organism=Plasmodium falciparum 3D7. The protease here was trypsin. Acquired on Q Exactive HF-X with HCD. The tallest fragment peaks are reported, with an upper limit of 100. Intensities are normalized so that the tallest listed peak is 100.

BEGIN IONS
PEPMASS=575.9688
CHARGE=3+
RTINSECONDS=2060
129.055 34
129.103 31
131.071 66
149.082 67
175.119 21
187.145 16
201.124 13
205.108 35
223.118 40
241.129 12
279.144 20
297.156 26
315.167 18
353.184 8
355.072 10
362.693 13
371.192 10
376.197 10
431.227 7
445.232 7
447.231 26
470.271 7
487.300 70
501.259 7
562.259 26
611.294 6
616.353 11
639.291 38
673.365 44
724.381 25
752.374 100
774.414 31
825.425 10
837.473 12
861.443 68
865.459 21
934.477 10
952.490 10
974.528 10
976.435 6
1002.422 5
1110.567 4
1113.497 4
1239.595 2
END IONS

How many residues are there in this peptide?
Number of residues: 15.

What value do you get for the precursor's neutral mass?
Multiplying (m/z − 1.00728) by 3 gives a neutral mass of 1724.885 Da.

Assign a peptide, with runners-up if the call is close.
FRDGYLISTGEPSKR
Assignment confidence: 99%

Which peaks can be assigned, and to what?
175.119 -> y1, 201.124 -> internal IS, 431.227 -> y8^2, 470.271 -> y4-NH3, 487.300 -> y4, 611.294 -> a5, 639.291 -> b5, 673.365 -> y6, 724.381 -> a6, 752.374 -> b6, 774.414 -> y7, 861.443 -> y8, 865.459 -> b7, 934.477 -> b8-H2O, 952.490 -> b8, 974.528 -> y9, 1110.567 -> b10, 1239.595 -> b11

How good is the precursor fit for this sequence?
theoretical_mz=575.9688; error=0.0 ppm.

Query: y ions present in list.
y1, y4, y6, y7, y8 and y9.